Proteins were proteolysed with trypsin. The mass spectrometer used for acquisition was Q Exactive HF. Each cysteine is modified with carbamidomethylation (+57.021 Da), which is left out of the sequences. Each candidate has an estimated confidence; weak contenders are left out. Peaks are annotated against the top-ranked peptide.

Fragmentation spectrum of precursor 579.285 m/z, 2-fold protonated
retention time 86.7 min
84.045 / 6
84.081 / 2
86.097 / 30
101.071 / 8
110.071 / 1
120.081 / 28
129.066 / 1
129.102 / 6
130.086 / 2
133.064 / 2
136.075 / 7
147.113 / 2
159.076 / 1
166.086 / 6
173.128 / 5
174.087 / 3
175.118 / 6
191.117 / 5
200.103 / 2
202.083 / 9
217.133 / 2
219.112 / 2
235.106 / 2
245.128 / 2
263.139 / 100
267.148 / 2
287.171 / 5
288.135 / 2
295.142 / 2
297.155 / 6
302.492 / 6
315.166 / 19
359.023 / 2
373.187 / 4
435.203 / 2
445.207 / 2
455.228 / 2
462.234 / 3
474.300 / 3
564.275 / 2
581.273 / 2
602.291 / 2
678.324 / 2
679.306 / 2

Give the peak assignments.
{"263.139": "y2", "86.097": "imm. L/I", "120.081": "imm. F", "315.166": "b3", "202.083": "b2", "101.071": "imm. Q", "84.045": "imm. Q-NH3", "166.086": "y1", "297.155": "b3-H2O", "287.171": "a3", "373.187": "y3-H2O", "174.087": "a2", "462.234": "b4", "235.106": "FS internal", "295.142": "FF internal", "267.148": "FF-CO internal", "679.306": "b6-NH3", "678.324": "b6-H2O", "200.103": "AQ internal", "445.207": "b4-NH3", "245.128": "y2-H2O", "159.076": "SA internal"}

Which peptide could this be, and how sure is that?
NSLFFSAQPF [secure, 99%]

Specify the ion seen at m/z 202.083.
The identity of the m/z 202.083 peak is b2: the first 2 residues (NS), charge 1+.

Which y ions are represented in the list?
y1 and y2.

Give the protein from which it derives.
Apolipoprotein B-100 (APOB, P04114), residues 3035 to 3044.